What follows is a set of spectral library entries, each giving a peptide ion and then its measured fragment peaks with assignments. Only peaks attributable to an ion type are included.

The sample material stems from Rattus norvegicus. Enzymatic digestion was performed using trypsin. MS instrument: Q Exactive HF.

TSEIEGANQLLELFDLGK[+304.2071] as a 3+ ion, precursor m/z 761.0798
[120.081,29] "immonium F"
[300.119,10] "b_3-H2O"
[318.130,9] "b_3"
[376.187,8] "internal-LFD"
[451.320,27] "y_1"
[508.341,100] "y_2"
[621.426,33] "y_3"
[736.453,40] "y_4"
[883.521,25] "y_5"
[930.416,24] "b_9"
[996.605,6] "y_6"
[1026.475,7] "b_10-NH3"
[1043.501,23] "b_10"
[1285.629,10] "b_12"
Certainty: very strong, 99%